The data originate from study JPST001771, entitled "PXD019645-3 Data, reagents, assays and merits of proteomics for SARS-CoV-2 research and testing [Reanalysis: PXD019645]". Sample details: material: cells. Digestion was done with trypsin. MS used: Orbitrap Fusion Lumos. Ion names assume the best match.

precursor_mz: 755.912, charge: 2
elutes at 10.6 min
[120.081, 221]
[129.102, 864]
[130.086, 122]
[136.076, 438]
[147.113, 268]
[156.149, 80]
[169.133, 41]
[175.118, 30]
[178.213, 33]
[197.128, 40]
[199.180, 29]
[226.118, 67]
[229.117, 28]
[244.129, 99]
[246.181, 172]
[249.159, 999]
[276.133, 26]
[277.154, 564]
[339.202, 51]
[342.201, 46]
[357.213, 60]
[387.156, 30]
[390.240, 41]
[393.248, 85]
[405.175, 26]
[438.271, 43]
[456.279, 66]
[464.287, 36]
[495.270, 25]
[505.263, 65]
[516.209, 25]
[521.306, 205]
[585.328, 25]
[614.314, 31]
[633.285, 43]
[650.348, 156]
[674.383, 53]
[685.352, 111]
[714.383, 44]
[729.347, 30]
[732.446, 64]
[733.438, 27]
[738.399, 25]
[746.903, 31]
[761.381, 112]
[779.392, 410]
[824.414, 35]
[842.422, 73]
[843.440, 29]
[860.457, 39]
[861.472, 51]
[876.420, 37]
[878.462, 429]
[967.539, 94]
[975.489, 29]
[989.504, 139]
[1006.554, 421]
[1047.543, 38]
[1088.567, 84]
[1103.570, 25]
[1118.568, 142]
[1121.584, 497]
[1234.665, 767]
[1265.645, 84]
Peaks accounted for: {"147.113": "y1", "246.181": "y2", "393.248": "y3", "464.287": "y4", "521.306": "y5", "650.348": "y6", "779.392": "y7", "878.462": "y8", "1006.554": "y9", "1121.584": "y10", "1234.665": "y11", "674.383": "y12++", "277.154": "b2", "390.240": "b3", "505.263": "b4", "861.472": "b7", "1047.543": "b9", "1118.568": "b10", "1265.645": "b11", "129.102": "y1-H2O", "130.086": "y1-NH3", "761.381": "y7-H2O", "860.457": "y8-H2O", "495.270": "y9-NH3++", "1103.570": "y10-H2O", "249.159": "a2", "746.903": "precursor-H2O++", "229.117": "internal LD", "244.129": "internal DK", "276.133": "internal GAF", "342.201": "internal ILD", "357.213": "internal LDK", "405.175": "internal EGAF", "456.279": "internal LDKV", "120.081": "immonium F", "136.076": "immonium Y"}
Peptide: YILDKVEEGAFVK, probability 99%
Chemical formula: C71H111N15O21; Theoretical neutral mass: 1509.8079 Da; Intensity explained: 85%; Residues whose order the peaks leave open: none